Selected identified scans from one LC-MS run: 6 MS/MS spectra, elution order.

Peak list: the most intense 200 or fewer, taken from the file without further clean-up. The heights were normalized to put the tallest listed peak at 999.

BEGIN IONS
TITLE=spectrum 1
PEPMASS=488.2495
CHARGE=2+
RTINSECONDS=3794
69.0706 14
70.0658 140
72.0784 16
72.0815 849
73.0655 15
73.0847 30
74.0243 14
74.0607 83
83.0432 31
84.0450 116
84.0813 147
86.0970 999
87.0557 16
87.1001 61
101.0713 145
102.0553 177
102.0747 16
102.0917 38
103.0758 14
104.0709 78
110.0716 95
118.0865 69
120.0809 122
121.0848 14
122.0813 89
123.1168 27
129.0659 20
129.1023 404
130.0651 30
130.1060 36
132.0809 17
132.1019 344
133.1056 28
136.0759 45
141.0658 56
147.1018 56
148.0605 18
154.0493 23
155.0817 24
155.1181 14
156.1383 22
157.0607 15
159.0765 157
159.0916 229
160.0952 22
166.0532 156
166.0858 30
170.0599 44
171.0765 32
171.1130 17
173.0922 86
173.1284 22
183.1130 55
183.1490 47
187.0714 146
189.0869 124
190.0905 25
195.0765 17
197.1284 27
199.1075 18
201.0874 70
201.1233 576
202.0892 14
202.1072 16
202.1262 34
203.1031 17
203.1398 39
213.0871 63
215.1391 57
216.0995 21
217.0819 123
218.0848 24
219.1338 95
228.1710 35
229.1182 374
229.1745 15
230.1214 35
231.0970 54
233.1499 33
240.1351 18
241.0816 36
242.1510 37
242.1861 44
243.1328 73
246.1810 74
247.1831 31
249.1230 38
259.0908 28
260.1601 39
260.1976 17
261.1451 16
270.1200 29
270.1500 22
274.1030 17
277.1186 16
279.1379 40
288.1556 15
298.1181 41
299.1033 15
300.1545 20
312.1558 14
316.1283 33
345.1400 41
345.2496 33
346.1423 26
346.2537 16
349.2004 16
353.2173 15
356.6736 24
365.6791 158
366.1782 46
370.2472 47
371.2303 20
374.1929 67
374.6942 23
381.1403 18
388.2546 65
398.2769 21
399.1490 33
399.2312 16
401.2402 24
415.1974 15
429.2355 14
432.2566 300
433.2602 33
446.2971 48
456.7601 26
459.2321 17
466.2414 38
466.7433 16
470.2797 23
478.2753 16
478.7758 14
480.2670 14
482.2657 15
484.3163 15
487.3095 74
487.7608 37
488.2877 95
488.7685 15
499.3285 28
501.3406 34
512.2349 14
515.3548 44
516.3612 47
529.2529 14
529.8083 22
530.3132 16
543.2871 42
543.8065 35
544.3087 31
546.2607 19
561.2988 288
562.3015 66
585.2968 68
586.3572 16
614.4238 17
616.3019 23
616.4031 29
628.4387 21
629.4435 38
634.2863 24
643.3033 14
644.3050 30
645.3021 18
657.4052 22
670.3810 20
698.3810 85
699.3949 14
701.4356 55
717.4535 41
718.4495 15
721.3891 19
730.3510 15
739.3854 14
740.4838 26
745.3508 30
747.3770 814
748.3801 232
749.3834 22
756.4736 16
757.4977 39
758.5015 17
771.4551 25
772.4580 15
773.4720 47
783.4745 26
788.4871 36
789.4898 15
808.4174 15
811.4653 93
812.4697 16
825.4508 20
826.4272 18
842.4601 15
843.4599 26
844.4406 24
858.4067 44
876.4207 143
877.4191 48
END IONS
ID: VEWEGRSL (99%)
Modifications: none
Monoisotopic mass: 974.4821 Da
Protein's organism: Homo sapiens
Residues the ladder does not order: G5-R6
Ions assigned:
mz,ion
132.1019,y1+
219.1338,y2+
432.2566,y4+
561.2988,y5+
747.3770,y6+
374.1929,y6++
876.4207,y7+
229.1182,b2+
415.1974,b3+
543.2871,y5-H2O+
730.3510,y6-NH3+
365.6791,y6-NH3++
858.4067,y7-H2O+
201.1233,a2+
298.1181,internal-EW-H2O
316.1283,internal-EW
529.2529,internal-WEGR
72.0815,immonium V
84.0450,immonium E-H2O
86.0970,immonium L/I
102.0553,immonium E
159.0916,immonium W
73.0847,immonium V M+1
87.1001,immonium L/I M+1
133.1056,y1+ M+1
160.0952,immonium W M+1
202.1262,a2+ M+1
230.1214,b2+ M+1
366.1782,y6-NH3++ M+1
374.6942,y6++ M+1
433.2602,y4+ M+1
562.3015,y5+ M+1
748.3801,y6+ M+1
749.3834,y6+ M+2
877.4191,y7+ M+1
Likely co-fragmented peptide: GESSLIKQL (2+), giving b2+ 187.0714, y2+ 260.1601, b3+ 274.1030, y3+ 388.2546, y4+ 501.3406, y5+ 614.4238, y7+ 788.4871, b8+ 843.4599

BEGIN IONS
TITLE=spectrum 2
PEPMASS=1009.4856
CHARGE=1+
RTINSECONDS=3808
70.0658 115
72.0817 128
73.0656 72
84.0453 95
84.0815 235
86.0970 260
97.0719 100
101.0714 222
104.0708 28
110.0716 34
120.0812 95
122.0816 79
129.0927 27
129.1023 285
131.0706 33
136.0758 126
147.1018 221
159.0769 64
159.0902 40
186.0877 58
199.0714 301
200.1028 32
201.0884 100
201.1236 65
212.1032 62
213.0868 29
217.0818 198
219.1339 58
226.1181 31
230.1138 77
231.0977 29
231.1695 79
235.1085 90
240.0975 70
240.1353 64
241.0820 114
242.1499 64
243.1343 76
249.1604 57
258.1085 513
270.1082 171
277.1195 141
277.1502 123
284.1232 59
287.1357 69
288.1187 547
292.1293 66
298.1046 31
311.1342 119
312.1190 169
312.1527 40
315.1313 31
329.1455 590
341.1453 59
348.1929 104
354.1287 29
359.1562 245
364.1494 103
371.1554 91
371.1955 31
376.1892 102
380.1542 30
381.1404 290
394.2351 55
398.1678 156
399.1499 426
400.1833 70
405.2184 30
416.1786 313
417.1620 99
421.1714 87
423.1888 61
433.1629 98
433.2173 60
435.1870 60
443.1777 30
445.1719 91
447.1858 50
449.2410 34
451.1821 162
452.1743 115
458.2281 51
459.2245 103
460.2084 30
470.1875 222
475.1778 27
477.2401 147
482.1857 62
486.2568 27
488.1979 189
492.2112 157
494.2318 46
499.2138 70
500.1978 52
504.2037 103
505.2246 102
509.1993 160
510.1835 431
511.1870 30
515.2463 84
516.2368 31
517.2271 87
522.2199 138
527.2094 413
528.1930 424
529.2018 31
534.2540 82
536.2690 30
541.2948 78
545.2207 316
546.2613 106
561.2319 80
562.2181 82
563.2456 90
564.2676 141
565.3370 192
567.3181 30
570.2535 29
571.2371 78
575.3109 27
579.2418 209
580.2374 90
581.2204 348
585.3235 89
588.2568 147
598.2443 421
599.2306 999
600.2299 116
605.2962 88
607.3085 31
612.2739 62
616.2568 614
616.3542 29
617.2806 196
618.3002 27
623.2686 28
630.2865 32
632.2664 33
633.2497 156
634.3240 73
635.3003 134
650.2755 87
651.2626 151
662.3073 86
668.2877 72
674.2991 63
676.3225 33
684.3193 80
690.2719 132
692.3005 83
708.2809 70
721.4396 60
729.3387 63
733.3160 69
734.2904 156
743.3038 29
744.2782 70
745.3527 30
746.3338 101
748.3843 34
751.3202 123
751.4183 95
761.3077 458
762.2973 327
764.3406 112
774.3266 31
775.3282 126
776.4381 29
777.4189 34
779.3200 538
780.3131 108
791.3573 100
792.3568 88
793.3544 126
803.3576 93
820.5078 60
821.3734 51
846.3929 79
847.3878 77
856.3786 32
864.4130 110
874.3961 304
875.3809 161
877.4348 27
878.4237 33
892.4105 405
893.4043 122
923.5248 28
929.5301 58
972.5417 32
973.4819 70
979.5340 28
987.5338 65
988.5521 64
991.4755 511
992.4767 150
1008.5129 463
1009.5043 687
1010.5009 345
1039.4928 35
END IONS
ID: QEASEAYLV (99%)
Modifications: none
Monoisotopic mass: 1008.4764 Da
Residues the ladder does not order: Q1-E2
Ions assigned:
mz,ion
231.1695,y2+
394.2351,y3+
258.1085,b2+
329.1455,b3+
416.1786,b4+
545.2207,b5+
616.2568,b6+
779.3200,b7+
892.4105,b8+
398.1678,b4-H2O+
399.1499,b4-NH3+
527.2094,b5-H2O+
528.1930,b5-NH3+
598.2443,b6-H2O+
599.2306,b6-NH3+
761.3077,b7-H2O+
762.2973,b7-NH3+
874.3961,b8-H2O+
875.3809,b8-NH3+
101.0714,a1+
230.1138,a2+
517.2271,a5+
751.3202,a7+
864.4130,a8+
991.4755,parent-H2O+
159.0769,internal-AS
199.0714,internal-SE-H2O
201.0884,internal-EA
217.0818,internal-SE
235.1085,internal-AY
270.1082,internal-EAS-H2O
288.1187,internal-EAS
348.1929,internal-AYL
359.1562,internal-ASEA
364.1494,internal-EAY
417.1620,internal-EASE
451.1821,internal-SEAY
72.0817,immonium V
84.0453,immonium E-H2O
86.0970,immonium L/I
136.0758,immonium Y
600.2299,b6-NH3+ M+1
992.4767,parent-H2O+ M+1

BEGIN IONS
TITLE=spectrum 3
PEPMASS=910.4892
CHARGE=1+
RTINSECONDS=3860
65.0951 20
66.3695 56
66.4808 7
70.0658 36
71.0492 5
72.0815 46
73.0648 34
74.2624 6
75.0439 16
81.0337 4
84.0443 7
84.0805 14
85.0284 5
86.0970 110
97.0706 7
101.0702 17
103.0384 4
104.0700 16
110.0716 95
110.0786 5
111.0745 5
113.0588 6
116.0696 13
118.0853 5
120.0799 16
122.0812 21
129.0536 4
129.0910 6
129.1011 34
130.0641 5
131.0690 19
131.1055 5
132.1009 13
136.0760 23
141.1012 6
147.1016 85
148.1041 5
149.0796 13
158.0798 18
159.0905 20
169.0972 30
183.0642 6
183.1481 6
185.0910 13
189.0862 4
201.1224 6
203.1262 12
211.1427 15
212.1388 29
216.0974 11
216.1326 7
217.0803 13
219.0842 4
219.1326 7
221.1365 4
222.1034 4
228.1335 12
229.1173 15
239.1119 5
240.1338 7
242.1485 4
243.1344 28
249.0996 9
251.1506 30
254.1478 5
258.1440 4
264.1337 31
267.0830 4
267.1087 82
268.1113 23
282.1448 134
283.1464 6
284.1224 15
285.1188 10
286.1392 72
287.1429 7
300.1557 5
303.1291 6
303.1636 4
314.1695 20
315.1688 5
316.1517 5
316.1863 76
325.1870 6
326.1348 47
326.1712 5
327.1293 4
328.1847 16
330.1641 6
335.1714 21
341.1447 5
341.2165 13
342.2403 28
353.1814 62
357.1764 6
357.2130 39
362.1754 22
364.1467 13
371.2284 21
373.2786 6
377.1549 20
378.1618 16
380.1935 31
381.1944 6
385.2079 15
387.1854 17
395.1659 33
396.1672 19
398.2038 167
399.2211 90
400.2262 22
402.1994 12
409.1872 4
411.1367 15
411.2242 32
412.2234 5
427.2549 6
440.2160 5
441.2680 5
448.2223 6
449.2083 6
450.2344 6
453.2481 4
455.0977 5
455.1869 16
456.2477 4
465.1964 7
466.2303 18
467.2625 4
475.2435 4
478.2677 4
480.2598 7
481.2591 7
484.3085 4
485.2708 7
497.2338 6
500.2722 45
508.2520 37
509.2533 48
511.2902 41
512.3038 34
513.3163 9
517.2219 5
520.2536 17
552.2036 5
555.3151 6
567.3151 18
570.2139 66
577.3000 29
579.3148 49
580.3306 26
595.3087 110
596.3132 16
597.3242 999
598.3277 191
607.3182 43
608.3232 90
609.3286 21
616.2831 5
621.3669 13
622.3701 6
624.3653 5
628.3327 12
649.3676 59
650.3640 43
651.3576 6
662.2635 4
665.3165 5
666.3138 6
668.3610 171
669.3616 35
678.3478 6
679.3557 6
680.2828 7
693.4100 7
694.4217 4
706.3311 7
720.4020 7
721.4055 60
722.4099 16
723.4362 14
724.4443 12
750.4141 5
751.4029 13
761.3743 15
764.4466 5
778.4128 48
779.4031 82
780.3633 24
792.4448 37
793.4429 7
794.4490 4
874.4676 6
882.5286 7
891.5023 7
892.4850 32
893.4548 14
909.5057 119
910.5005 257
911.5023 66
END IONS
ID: LEAPPSPSL (99%)
Modifications: none
Monoisotopic mass: 909.4807 Da
Protein's organism: Homo sapiens
Residues the ladder does not order: L1-E2, P5-S6
Ions assigned:
mz,ion
132.1009,y1+
219.1326,y2+
316.1863,y3+
500.2722,y5+
597.3242,y6+
668.3610,y7+
243.1344,b2+
314.1695,b3+
411.2242,b4+
595.3087,b6+
201.1224,y2-H2O+
385.2079,y4-H2O+
579.3148,y6-H2O+
577.3000,b6-H2O+
567.3151,a6+
892.4850,parent-H2O+
893.4548,parent-NH3+
141.1012,internal-AP-CO
169.0972,internal-AP
185.0910,internal-PS
264.1337,internal-PPS-H2O
282.1448,internal-PPS
353.1814,internal-APPS
466.2303,internal-PPSPS
70.0658,immonium P
84.0443,immonium E-H2O
86.0970,immonium L/I
283.1464,internal-PPS M+1
412.2234,b4+ M+1
596.3132,b6+ M+1
598.3277,y6+ M+1
669.3616,y7+ M+1

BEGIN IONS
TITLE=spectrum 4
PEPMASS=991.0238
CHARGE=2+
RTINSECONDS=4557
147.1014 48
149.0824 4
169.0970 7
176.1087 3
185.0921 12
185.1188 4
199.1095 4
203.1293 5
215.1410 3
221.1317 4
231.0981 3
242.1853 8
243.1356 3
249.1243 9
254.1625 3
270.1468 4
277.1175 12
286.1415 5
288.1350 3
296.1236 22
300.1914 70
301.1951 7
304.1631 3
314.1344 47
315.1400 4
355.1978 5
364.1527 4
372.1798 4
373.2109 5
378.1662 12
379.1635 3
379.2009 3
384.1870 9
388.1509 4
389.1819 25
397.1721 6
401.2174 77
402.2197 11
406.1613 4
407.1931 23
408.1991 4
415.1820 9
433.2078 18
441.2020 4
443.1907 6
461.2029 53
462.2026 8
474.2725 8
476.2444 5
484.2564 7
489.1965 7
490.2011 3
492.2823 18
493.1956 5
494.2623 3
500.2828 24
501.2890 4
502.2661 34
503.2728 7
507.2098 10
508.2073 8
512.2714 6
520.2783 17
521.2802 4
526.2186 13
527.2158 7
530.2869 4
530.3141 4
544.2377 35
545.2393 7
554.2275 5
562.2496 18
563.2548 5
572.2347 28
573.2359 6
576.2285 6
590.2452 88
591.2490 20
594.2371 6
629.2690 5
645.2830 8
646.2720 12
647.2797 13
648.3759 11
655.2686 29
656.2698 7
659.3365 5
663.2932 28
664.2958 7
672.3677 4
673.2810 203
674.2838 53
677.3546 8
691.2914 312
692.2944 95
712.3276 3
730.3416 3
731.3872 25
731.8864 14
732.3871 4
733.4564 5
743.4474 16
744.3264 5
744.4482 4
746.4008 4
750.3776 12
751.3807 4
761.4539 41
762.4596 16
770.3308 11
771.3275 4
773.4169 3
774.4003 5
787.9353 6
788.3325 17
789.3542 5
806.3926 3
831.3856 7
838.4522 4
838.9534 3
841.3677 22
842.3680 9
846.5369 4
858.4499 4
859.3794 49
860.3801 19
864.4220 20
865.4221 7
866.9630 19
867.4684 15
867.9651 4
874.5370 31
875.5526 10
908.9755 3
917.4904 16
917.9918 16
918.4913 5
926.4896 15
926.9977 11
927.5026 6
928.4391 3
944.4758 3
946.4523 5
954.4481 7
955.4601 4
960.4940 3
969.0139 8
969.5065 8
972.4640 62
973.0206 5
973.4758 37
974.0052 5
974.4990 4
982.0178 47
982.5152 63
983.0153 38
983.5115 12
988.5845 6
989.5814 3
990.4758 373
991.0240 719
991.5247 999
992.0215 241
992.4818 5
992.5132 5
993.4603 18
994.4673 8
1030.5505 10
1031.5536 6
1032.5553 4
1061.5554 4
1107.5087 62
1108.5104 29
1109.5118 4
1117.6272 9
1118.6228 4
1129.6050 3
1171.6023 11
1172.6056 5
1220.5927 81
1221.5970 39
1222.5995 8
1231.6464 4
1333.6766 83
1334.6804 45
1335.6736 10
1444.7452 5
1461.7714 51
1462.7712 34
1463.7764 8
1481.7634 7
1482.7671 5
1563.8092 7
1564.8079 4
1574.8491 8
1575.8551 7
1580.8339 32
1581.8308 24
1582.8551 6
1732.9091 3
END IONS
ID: FTGTIKLLNENSYVPRE (99%)
Modifications: none
Monoisotopic mass: 1980.0316 Da
Protein's organism: Homo sapiens
Residues the ladder does not order: F1-T2, S12-Y13
Ions assigned:
mz,ion
304.1631,y2+
401.2174,y3+
500.2828,y4+
750.3776,y6+
864.4220,y7+
993.4603,y8+
1107.5087,y9+
1220.5927,y10+
1333.6766,y11+
1461.7714,y12+
731.3872,y12++
1574.8491,y13+
787.9353,y13++
838.4522,y14++
1732.9091,y15+
866.9630,y15++
249.1243,b2+
407.1931,b4+
520.2783,b5+
648.3759,b6+
761.4539,b7+
874.5370,b8+
988.5845,b9+
1117.6272,b10+
1481.7634,b13+
1580.8339,b14+
917.4904,b16++
384.1870,y3-NH3+
1444.7452,y12-NH3+
858.4499,y15-NH3++
288.1350,b3-H2O+
389.1819,b4-H2O+
502.2661,b5-H2O+
743.4474,b7-H2O+
1563.8092,b14-NH3+
908.9755,b16-NH3++
221.1317,a2+
379.2009,a4+
492.2823,a5+
733.4564,a7+
982.0178,parent-H2O++
982.5152,parent-NH3++
991.0240,parent++
373.2109,internal-TGTI
402.2197,y3+ M+1
408.1991,b4+ M+1
501.2890,y4+ M+1
503.2728,b5-H2O+ M+1
521.2802,b5+ M+1
731.8864,y12++ M+1
732.3871,y12++ M+2
744.4482,b7-H2O+ M+1
751.3807,y6+ M+1
762.4596,b7+ M+1
838.9534,y14++ M+1
865.4221,y7+ M+1
867.4684,y15++ M+1
867.9651,y15++ M+2
917.9918,b16++ M+1
918.4913,b16++ M+2
983.0153,parent-NH3++ M+1
983.5115,parent-NH3++ M+2
989.5814,b9+ M+1
991.5247,parent++ M+1
992.0215,parent++ M+2
994.4673,y8+ M+1
1108.5104,y9+ M+1
1109.5118,y9+ M+2
1118.6228,b10+ M+1
1221.5970,y10+ M+1
1222.5995,y10+ M+2
1334.6804,y11+ M+1
1335.6736,y11+ M+2
1462.7712,y12+ M+1
1463.7764,y12+ M+2
1482.7671,b13+ M+1
1564.8079,b14-NH3+ M+1
1575.8551,y13+ M+1
1581.8308,b14+ M+1

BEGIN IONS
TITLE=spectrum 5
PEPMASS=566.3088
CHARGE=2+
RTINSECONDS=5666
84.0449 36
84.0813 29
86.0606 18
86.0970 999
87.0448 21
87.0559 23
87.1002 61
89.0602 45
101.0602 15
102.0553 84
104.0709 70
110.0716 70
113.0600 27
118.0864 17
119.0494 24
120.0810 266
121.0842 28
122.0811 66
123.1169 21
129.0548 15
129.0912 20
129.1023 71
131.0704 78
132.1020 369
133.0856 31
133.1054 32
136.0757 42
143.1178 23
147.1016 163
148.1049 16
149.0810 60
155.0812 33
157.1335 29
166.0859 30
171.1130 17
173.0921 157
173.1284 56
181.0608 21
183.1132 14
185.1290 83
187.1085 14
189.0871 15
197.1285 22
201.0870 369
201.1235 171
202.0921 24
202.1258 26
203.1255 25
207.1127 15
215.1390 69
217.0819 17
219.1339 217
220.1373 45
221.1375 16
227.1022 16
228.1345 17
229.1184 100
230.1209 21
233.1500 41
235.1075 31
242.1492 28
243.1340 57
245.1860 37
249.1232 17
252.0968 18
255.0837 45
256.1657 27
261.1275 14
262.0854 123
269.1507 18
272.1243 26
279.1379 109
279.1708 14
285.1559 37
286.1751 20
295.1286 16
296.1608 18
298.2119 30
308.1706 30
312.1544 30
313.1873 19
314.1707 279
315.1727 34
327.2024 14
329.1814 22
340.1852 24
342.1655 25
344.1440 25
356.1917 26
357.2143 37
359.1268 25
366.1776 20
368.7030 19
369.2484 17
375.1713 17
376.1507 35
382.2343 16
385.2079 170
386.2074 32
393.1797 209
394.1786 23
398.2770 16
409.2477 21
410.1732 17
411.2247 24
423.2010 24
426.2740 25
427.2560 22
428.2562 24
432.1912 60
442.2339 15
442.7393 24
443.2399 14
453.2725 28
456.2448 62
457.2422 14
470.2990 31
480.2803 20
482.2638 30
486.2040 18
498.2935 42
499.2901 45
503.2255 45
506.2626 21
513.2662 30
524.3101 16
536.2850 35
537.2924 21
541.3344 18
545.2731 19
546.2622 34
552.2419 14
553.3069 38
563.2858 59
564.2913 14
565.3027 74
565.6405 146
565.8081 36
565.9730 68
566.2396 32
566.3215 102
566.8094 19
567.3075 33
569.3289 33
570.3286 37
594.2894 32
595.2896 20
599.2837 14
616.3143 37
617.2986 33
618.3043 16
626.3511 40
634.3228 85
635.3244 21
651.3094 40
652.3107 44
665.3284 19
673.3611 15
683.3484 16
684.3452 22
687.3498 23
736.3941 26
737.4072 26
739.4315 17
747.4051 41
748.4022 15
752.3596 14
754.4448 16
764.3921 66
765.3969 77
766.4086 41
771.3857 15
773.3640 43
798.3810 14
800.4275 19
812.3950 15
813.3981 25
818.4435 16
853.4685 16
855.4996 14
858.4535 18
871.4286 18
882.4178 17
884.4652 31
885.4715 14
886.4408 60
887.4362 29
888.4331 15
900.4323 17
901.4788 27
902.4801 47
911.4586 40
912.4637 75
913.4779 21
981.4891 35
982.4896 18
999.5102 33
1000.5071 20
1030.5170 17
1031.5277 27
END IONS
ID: AELALAGINM(ox)L (99%)
Modifications: oxidation on M10
Monoisotopic mass: 1130.6005 Da
Protein's organism: Homo sapiens
Residues the ladder does not order: A1-E2
Ions assigned:
mz,ion
132.1020,y1+
279.1379,y2+
393.1797,y3+
506.2626,y4+
563.2858,y5+
634.3228,y6+
747.4051,y7+
818.4435,y8+
201.0870,b2+
314.1707,b3+
385.2079,b4+
498.2935,b5+
569.3289,b6+
626.3511,b7+
739.4315,b8+
215.1390,y2-CH4SO+
261.1275,y2-H2O+
329.1814,y3-CH4SO+
375.1713,y3-H2O+
376.1507,y3-NH3+
499.2901,y5-CH4SO+
546.2622,y5-NH3+
570.3286,y6-CH4SO+
617.2986,y6-NH3+
754.4448,y8-CH4SO+
296.1608,b3-H2O+
480.2803,b5-H2O+
173.0921,a2+
286.1751,a3+
357.2143,a4+
470.2990,a5+
541.3344,a6+
143.1178,internal-GI-CO
157.1335,internal-LA-CO
171.1130,internal-GI
185.1290,internal-LA
228.1345,internal-IN
242.1492,internal-LAG
243.1340,internal-EL
256.1657,internal-ALA
262.0854,internal-NM(ox)
285.1559,internal-GIN
298.2119,internal-LAL
313.1873,internal-ALAG
356.1917,internal-AGIN
369.2484,internal-LALA
427.2560,internal-ELAL
432.1912,internal-GINM(ox)
84.0449,immonium E-H2O
86.0970,immonium L/I
87.0559,immonium N
102.0553,immonium E
87.1002,immonium L/I M+1
133.1054,y1+ M+1
202.0921,b2+ M+1
315.1727,b3+ M+1
386.2074,b4+ M+1
564.2913,y5+ M+1
618.3043,y6-NH3+ M+1
635.3244,y6+ M+1
748.4022,y7+ M+1
Likely co-fragmented peptide: VEDIHGLFSL (2+), giving y2+ 219.1339, b2+ 229.1184, b3+ 344.1440, b5+ 594.2894, b6+ 651.3094, b7+ 764.3921, y8+ 901.4788, b8+ 911.4586, y9+ 1030.5170

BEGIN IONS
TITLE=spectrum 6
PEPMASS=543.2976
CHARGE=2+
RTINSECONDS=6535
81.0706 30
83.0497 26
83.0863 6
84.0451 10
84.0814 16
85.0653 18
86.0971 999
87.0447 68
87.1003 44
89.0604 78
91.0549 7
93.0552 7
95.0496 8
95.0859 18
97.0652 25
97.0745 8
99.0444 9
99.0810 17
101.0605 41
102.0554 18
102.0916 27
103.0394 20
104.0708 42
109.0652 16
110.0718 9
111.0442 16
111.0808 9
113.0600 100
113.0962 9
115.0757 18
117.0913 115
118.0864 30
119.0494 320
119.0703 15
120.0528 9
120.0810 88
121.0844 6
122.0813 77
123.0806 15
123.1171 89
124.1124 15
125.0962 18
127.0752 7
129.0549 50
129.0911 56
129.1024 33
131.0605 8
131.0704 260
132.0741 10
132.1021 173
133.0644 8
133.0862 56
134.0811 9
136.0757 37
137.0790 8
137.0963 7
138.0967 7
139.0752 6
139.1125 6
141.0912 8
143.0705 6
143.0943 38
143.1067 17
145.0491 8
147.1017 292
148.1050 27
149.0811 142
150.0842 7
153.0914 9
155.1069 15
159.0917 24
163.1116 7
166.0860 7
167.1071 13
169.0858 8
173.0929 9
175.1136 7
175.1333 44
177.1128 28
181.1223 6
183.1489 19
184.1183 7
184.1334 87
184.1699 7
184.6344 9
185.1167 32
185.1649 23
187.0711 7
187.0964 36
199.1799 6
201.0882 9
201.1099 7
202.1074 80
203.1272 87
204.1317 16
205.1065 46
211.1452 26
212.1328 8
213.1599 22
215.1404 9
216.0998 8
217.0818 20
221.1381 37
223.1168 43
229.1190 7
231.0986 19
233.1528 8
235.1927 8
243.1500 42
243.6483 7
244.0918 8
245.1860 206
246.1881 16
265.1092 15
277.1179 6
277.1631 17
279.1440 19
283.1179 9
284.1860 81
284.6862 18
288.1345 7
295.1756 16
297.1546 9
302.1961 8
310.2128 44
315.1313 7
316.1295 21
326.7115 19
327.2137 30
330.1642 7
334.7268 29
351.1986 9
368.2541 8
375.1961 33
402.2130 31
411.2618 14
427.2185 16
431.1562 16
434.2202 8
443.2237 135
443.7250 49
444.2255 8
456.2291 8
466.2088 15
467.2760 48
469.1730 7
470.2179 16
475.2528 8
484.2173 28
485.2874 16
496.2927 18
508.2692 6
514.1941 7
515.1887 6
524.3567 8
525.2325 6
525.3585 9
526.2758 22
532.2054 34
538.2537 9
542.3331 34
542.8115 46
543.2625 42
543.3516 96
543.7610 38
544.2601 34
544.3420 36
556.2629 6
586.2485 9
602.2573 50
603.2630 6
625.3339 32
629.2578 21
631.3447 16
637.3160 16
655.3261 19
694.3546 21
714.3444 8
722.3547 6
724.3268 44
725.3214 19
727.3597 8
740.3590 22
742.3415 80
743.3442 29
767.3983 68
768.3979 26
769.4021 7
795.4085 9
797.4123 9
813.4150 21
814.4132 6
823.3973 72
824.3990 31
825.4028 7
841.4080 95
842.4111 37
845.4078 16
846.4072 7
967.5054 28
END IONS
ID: WEDTPLVIL (99%)
Modifications: none
Monoisotopic mass: 1084.5805 Da
Protein's organism: Homo sapiens
Residues the ladder does not order: W1-E2
Ions assigned:
mz,ion
132.1021,y1+
245.1860,y2+
316.1295,b2+
431.1562,b3+
532.2054,b4+
629.2578,b5+
742.3415,b6+
841.4080,b7+
514.1941,b4-H2O+
724.3268,b6-H2O+
823.3973,b7-H2O+
288.1345,a2+
714.3444,a6+
813.4150,a7+
310.2128,internal-PLV
411.2618,internal-TPLV
427.2185,internal-DTPL
84.0451,immonium E-H2O
86.0971,immonium L/I
102.0554,immonium E
159.0917,immonium W
87.1003,immonium L/I M+1
246.1881,y2+ M+1
743.3442,b6+ M+1
814.4132,a7+ M+1
824.3990,b7-H2O+ M+1
825.4028,b7-H2O+ M+2
842.4111,b7+ M+1

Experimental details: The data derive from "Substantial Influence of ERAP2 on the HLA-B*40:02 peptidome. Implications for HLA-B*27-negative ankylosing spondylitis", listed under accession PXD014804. Sample species: Homo sapiens. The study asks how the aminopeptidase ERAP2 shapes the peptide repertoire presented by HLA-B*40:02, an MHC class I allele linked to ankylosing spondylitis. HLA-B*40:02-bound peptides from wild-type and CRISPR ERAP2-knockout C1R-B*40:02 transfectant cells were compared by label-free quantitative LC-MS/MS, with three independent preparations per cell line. Conditions of this sample: strain: HMy2.C1R transfected with HLA-B*40:02; material: B lymphoblastoid cells; extract: HLA class I-bound peptides (W6/32 immunoaffinity, acid elution). No protease step here; the peptides were measured undigested. MS2 spectra: HCD, acquired on Q Exactive.